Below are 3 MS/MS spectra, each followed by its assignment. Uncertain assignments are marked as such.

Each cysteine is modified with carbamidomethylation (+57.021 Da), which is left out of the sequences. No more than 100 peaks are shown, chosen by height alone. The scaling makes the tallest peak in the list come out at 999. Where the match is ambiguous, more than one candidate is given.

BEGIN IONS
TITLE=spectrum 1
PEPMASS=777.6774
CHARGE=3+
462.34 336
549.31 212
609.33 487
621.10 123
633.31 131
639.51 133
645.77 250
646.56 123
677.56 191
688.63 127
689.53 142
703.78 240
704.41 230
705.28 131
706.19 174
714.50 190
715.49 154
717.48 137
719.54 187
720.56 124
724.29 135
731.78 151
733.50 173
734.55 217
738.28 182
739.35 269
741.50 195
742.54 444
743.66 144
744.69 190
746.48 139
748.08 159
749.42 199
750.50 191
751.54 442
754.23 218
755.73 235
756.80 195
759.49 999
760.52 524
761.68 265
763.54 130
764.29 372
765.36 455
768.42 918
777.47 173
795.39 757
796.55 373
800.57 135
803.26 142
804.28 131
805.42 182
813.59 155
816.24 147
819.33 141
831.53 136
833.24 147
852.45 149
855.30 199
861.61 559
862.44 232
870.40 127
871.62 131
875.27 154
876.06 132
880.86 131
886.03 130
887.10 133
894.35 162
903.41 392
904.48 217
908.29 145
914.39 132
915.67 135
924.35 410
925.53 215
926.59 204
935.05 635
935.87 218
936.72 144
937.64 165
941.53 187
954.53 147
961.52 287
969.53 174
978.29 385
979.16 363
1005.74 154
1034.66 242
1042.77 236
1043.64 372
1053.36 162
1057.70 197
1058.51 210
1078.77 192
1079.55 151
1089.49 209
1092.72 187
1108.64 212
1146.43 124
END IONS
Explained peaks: nothing assigned
Candidate: no confident match

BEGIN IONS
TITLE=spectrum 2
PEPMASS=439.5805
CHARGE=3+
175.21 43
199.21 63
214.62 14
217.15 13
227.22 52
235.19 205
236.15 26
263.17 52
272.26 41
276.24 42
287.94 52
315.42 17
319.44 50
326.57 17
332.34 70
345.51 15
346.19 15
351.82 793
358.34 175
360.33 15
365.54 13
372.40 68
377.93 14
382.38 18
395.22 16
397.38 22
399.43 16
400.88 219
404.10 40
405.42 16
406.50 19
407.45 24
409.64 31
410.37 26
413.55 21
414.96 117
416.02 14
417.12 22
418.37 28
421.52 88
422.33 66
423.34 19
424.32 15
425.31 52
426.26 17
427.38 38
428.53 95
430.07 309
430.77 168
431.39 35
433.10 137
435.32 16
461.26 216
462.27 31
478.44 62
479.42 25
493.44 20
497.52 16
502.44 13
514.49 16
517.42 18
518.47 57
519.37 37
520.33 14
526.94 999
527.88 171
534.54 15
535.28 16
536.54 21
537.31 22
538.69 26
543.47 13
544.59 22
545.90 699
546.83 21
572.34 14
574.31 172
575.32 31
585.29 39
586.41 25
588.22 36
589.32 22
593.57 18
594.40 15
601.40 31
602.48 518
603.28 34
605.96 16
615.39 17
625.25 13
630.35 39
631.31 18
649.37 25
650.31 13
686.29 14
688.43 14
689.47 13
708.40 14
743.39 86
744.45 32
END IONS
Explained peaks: 545.90 is y(9)++ | 602.48 is y(10)++ | 461.26 is y(4) | 574.31 is y(5) | 428.53 is b(7)++ | 743.39 is b(6) | 199.21 is a(2) | 227.22 is b(2) | 630.35 is b(5) | 744.45 is b(6) isotope | 462.27 is y(4) isotope | 575.32 is y(5) isotope | 631.31 is b(5) isotope
Candidate: ILKDCLLEGQK
Match confidence: 50%
Competing matches: something else (50%)

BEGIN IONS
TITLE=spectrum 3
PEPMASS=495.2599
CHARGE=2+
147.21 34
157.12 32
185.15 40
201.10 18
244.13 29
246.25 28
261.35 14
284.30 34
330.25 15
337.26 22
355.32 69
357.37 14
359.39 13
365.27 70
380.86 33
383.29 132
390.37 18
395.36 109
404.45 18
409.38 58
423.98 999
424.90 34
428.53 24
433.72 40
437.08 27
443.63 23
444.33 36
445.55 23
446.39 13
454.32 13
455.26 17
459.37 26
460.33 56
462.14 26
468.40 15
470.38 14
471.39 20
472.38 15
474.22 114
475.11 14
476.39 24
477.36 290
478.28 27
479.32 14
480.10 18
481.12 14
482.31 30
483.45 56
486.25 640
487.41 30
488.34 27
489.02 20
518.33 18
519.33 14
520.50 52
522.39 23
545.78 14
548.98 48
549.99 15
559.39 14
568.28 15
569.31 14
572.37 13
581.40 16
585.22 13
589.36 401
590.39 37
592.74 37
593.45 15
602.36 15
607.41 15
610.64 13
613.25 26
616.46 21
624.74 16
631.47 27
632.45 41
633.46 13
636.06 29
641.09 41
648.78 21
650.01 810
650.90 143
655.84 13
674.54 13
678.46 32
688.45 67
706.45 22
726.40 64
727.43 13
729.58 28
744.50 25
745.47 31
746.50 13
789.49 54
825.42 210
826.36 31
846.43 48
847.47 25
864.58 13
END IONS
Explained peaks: 486.25 is precursor-H2O++ | 589.36 is y(5) | 825.42 is b(8)-H2O | 383.29 is b(4)-H2O | 474.22 is y(4) | 395.36 is y(7)++ | 688.45 is y(6) | 726.40 is b(7)-H2O | 789.49 is y(7) | 590.39 is y(5) isotope | 284.30 is b(3)-H2O | 147.21 is y(1) | 826.36 is b(8)-H2O isotope | 246.25 is y(2) | 613.25 is b(6)-H2O | 744.50 is b(7) | 475.11 is y(4) isotope | 727.43 is b(7)-H2O isotope
Candidate: EATVDDLVK
Match confidence: 95%
Mods: none; Chemical formula: C42H72N10O17; Mass error: -2.5 ppm; Explained intensity: 33%; Residues whose order the peaks leave open: E1-A2, D6-L7

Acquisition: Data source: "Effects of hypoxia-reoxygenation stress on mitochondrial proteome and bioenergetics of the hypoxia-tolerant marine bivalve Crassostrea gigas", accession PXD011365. Sample: Magallana gigas. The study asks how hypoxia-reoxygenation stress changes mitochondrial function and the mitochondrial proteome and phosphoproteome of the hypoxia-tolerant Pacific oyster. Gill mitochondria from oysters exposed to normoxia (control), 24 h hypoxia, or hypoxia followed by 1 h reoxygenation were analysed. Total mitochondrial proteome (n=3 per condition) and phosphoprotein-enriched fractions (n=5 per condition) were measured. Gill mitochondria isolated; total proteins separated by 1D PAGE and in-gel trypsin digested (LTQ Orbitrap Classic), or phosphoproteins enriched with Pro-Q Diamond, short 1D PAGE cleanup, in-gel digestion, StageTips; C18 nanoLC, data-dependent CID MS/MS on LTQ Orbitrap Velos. Protease for the digest: trypsin. The fragment scans are low resolution (about ±0.5 m/z).